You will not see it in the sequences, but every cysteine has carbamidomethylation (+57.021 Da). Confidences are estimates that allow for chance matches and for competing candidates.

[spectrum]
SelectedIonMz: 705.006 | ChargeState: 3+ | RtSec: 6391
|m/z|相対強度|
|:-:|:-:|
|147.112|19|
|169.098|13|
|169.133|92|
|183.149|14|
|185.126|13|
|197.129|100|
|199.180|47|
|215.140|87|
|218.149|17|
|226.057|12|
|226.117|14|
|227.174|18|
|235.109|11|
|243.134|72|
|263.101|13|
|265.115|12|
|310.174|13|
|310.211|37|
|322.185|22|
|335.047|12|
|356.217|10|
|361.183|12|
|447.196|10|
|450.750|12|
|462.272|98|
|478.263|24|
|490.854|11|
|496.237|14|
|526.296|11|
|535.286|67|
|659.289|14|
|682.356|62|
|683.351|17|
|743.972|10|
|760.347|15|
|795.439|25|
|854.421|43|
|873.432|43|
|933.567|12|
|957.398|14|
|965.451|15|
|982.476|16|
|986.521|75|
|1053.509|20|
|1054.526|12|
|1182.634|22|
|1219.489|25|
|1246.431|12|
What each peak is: 147.112 y_1, 185.126 b_2, 226.117 int(GPA), 310.174 y_2, 322.185 b_3, 478.263 y_4, 535.286 y_5, 682.356 y_6, 795.439 y_7, 957.398 b_9, 1219.489 b_11
Candidate: AIHANYGDDFDVLFGPAYK
How sure: very high
Molecular formula: C99H137N23O29; Calculated monoisotopic mass: 2111.9953 Da; Intensity explained: 22%; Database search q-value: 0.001; Measured neutral mass: 2111.996 Da; Order taken from the database: A1-I2, A4-D9, F10-D11, P16-A17
Probable co-eluting peptide: ILPVIITYYADK [z=2] - 227.174 b_2, 496.237 y_4, 760.347 y_6, 873.432 y_7, 1182.634 y_10

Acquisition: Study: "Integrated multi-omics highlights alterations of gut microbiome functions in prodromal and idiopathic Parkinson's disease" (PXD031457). Experimental condition: organism: human gut metagenome; material: feces. Digestion protease: trypsin. Data were collected on Q Exactive HF.